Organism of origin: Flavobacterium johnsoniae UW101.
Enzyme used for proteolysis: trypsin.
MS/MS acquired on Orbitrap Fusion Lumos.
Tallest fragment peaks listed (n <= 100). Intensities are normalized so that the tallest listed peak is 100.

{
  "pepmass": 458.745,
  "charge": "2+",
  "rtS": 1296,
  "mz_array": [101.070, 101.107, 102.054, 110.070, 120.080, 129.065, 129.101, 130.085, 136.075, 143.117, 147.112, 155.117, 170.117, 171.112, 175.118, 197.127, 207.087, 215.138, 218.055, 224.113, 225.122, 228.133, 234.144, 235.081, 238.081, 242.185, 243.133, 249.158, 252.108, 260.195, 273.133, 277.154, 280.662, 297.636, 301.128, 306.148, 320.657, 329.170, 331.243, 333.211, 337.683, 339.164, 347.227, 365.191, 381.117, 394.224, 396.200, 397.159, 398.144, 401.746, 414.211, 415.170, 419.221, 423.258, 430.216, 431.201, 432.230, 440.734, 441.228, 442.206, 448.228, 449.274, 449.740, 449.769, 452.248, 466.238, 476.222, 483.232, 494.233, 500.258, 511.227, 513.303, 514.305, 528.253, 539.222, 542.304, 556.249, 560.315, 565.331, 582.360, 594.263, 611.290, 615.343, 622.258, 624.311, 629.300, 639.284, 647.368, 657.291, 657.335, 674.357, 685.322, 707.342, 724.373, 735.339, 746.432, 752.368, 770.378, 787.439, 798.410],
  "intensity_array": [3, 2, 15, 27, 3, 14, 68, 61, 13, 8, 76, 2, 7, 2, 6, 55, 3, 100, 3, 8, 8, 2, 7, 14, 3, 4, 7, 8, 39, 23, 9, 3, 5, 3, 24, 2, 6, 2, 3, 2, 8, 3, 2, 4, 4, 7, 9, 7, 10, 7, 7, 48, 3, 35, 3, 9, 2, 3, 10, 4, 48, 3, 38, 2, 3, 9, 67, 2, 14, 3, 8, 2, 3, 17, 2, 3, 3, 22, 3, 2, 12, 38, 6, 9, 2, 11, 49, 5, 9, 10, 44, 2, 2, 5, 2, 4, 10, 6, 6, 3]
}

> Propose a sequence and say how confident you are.
1. EINHYLK (confident)

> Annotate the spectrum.
101.107 imm(K), 102.054 a(1), 110.070 imm(H), 129.101 y(1)-18, 130.085 y(1)-17, 136.075 imm(Y), 147.112 y(1), 215.138 a(2), 224.113 internal NH-28, 225.122 b(2)-18, 228.133 internal IN, 242.185 y(2)-18, 243.133 b(2), 249.158 internal YL-28, 252.108 internal NH, 260.195 y(2), 273.133 internal HY-28, 277.154 internal YL, 280.662 y(4)^2, 301.128 internal HY, 329.170 y(5)-17^2, 337.683 y(5)^2, 339.164 b(3)-18, 365.191 internal INH, 394.224 y(6)^2, 414.211 internal HYL, 415.170 internal NHY, 423.258 y(3), 449.740 p-18^2, 466.238 a(4), 476.222 b(4)-18, 494.233 b(4), 528.253 internal INHY, 542.304 y(4)-18, 560.315 y(4), 629.300 a(5), 639.284 b(5)-18, 657.291 b(5), 657.335 y(5)-17, 674.357 y(5), 752.368 b(6)-18, 770.378 b(6), 787.439 y(6)